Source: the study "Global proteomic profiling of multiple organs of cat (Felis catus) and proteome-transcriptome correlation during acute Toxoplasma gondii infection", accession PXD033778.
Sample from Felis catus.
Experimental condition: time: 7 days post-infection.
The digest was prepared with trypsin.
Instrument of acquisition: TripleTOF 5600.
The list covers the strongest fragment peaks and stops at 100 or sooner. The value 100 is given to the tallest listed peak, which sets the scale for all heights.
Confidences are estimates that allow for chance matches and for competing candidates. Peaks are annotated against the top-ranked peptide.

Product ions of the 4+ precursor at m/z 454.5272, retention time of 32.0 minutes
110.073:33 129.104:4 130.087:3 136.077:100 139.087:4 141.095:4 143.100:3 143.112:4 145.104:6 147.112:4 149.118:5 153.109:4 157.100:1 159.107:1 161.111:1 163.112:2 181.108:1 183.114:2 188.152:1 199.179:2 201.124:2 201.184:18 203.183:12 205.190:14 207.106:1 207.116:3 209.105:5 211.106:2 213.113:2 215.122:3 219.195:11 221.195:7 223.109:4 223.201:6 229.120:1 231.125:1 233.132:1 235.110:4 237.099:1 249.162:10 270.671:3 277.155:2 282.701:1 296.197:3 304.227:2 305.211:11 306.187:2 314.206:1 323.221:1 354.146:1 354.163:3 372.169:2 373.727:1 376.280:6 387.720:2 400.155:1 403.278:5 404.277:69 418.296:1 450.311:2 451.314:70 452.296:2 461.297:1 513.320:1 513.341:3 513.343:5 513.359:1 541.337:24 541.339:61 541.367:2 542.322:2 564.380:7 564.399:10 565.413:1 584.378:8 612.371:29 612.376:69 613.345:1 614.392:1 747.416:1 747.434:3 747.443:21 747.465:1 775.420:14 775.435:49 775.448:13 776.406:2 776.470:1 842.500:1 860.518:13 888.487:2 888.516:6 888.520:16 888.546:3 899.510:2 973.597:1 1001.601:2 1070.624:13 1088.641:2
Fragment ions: 451.314: y1 +K(+304.21); 564.399: y2 +L; 282.701: y2^2; 404.277: b1 +(+304.21)-V; 541.339: b2 +H; 612.376: b3 +A; 775.435: b4 +Y; 888.520: b5 +I; 1001.601: b6 +I; 1088.641: b7 +S; 1070.624: b7-H2O; 376.280: a1; 513.343: a2; 584.378: a3; 747.443: a4; 860.518: a5; 277.155: internal-YI; 296.197: internal-IIS-H2O; 314.206: internal-IIS; 110.073: H immonium; 136.077: Y immonium; 305.211: intact tag
Rank 1: (+304.21)-VHAYIISYLK(+304.21) (99%)
Chemical formula: C73[13C]14H139N19[15N]2O20
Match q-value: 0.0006
Organism: Felis catus
Measured neutral mass: 1814.080 Da